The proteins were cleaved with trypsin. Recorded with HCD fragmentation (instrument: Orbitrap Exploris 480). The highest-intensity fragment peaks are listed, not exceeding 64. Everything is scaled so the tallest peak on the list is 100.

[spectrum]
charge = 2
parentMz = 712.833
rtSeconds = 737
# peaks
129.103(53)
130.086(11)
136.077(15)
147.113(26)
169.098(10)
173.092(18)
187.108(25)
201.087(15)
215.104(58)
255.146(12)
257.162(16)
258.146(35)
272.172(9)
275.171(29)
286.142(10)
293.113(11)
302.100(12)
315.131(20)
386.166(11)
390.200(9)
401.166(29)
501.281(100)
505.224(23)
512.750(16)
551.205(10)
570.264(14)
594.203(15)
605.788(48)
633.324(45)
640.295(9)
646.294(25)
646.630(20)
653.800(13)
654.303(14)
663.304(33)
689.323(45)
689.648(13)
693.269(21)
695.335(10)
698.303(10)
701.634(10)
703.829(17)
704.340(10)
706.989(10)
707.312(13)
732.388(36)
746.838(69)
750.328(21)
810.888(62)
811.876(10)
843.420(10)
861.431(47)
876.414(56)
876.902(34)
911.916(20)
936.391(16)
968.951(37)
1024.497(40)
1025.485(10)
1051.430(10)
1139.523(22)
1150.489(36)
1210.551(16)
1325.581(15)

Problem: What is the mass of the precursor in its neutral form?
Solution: 1423.651 Da, found by subtracting 1.00728 from the m/z and multiplying the difference by 2.

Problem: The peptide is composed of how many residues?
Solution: Number of residues: 12.

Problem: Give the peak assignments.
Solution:
* 147.113 = y1
* 275.171 = y2
* 390.200 = y3
* 505.224 = y4
* 633.324 = y5
* 732.388 = y6
* 861.431 = y7
* 1024.497 = y8
* 512.750 = y8²⁺
* 1139.523 = y9
* 570.264 = y9²⁺
* 1210.551 = y10
* 605.788 = y10²⁺
* 1325.581 = y11
* 663.304 = y11²⁺
* 215.104 = b2
* 286.142 = b3
* 401.166 = b4
* 693.269 = b6
* 1150.489 = b10
* 129.103 = y1-H2O
* 130.086 = y1-NH3
* 257.162 = y2-H2O
* 843.420 = y7-H2O
* 654.303 = y11-H2O²⁺
* 187.108 = a2
* 258.146 = a3
* 703.829 = precursor-H2O²⁺
* 293.113 = internal-YE
* 302.100 = internal-DAD
* 136.077 = imm Y

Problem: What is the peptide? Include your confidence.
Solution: VDADYEVKDDQK
Est. probability: 99%
Other possibilities: none

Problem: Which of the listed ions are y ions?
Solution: y1, y2, y3, y4, y5, y6, y7, y8, y9, y10 and y11.

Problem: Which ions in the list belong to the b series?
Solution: b2, b3, b4, b6 and b10.

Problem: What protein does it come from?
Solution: Chaperone protein DnaK (dnaK, A0A1M6AB49, Desulfofundulus thermosubterraneus), residues 597 to 608.

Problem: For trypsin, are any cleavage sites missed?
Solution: The count is 1, after K8.